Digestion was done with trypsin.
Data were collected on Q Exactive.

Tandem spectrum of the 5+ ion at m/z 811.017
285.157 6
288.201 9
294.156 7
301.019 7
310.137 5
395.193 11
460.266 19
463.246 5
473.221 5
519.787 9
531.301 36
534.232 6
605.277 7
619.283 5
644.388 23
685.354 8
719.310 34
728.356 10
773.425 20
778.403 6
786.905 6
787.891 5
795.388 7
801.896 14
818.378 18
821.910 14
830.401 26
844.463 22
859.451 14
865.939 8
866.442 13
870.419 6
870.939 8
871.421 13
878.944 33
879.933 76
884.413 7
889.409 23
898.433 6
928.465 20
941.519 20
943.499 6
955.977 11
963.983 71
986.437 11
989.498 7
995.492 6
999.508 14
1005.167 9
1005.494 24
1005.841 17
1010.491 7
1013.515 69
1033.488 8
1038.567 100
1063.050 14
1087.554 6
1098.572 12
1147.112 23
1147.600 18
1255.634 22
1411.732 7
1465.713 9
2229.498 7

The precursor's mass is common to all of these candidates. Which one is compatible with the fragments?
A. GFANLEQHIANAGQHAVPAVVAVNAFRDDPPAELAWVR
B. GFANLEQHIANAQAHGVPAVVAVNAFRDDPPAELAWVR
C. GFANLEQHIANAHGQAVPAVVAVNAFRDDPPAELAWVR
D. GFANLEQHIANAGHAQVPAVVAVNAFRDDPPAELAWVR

B
Matched b and y ions stand at 20 for A, 22 for B, 20 for C and 20 for D.

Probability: 0.99
Peak labels: 285.157 = internal AVN | 294.156 = internal HGV | 310.137 = internal DPP | 395.193 = internal PPAE | 460.266 = y_3 | 519.787 = y_9 2+ | 531.301 = y_4 | 534.232 = internal FRDD | 644.388 = y_5 | 773.425 = y_6 | 801.896 = b_15 2+ | 821.910 = y_14 2+ | 830.401 = b_16 2+ | 844.463 = y_7 | 870.419 = y_15-NH3 2+ | 870.939 = b_17-H2O 2+ | 871.421 = b_17-NH3 2+ | 878.944 = y_15 2+ | 879.933 = b_17 2+ | 928.465 = b_18 2+ | 941.519 = y_8 | 963.983 = b_19 2+ | 1005.167 = b_29 3+ | 1005.494 = b_29 3+ 13C | 1010.491 = b_9 | 1013.515 = b_20 2+ | 1038.567 = y_9 | 1063.050 = b_21 2+ | 1098.572 = b_22 2+ | 1147.112 = y_21 2+ | 1465.713 = b_14